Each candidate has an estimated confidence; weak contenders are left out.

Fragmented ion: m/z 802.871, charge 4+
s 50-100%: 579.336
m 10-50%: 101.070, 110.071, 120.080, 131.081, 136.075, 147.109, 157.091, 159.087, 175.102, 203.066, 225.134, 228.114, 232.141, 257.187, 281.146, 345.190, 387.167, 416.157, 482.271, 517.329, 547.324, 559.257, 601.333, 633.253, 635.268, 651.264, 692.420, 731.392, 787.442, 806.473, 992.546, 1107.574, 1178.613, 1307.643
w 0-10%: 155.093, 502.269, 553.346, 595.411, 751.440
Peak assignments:
imm. Q	101.070
imm. H	110.071
imm. F	120.080
a2	131.081
imm. Y	136.075
internal-SD	203.066
y2	232.141
internal-YDH	416.157
y5	579.336
y6	692.420
y7	806.473
y8	992.546
y9	1107.574
y10	1178.613
y11	1307.643
Candidate: GTSDDTFYDHYSQLATVEAN[+0.9840]WNLPHLGR 90%
Mods: deamidation on N20
Matched intensity: 50%
Backbone bonds with an ion: 8 of 27
Observed mass: 3207.455 Da
Order not fixed by the main ion series: G1-V17, P24-L26, G27-R28

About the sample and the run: Proteins were digested with trypsin.